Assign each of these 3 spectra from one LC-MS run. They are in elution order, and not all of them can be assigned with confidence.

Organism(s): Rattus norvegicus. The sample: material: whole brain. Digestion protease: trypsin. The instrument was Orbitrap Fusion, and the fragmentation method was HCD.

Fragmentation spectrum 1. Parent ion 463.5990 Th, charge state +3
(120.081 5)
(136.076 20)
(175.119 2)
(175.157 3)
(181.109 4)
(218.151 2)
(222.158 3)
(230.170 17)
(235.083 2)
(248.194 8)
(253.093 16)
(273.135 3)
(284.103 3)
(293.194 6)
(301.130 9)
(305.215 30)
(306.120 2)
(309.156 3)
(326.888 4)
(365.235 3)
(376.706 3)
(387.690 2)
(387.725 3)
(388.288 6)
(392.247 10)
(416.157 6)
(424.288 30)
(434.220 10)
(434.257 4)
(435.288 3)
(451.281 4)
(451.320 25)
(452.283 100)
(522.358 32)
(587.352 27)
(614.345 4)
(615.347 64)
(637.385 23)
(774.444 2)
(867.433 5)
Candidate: [+304.2071]-TTSSADAK[+304.2071]
Probability correct: 30%
Neutral mass: 1387.775 Da
Fragment ions:
305.22 → whole tag
451.32 → y1+
522.36 → y2+
637.39 → y3+
867.43 → b6+

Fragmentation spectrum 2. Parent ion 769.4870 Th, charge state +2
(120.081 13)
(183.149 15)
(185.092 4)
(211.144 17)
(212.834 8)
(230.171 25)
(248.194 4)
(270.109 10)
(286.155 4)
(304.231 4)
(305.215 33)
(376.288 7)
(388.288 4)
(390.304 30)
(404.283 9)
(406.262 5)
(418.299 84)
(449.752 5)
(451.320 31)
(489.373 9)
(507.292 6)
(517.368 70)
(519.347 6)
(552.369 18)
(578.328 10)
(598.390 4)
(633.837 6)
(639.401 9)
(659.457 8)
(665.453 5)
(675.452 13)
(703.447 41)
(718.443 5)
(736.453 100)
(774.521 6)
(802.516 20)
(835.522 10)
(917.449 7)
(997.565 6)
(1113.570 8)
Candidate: [+304.2071]-LVWVPSTK[+304.2071]
Probability correct: 95%
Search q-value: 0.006; Organism: Rattus norvegicus; Neutral mass: 1536.959 Da
Fragment ions:
185.09 → internal PS
286.16 → internal VW
305.22 → whole tag
390.30 → a1+
418.30 → b1+
451.32 → y1+
489.37 → a2+
517.37 → b2+
552.37 → y2+
639.40 → y3+
675.45 → a3+
703.45 → b3+
718.44 → y4-H2O+
736.45 → y4+
774.52 → a4+
802.52 → b4+
835.52 → y5+

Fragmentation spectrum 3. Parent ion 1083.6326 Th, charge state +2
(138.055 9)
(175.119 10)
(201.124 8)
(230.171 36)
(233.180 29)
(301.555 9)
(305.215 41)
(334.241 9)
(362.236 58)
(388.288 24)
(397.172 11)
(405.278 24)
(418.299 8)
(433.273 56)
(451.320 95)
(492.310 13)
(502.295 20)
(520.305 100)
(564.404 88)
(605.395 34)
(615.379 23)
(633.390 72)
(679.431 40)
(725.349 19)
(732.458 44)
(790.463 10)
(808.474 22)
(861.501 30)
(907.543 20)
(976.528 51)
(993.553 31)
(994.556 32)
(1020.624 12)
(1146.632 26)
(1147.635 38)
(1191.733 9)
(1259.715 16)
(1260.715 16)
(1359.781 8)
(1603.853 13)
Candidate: [+304.2071]-EAVLNELVSVEDLK[+304.2071]
Probability correct: 85%
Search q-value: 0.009; Organism: Rattus norvegicus; Neutral mass: 2165.251 Da
Fragment ions:
305.22 → whole tag
451.32 → y1+
564.40 → y2+
679.43 → y3+
790.46 → y4-H2O+
808.47 → y4+
907.54 → y5+
1259.72 → b9+
1260.72 → b9+ iso1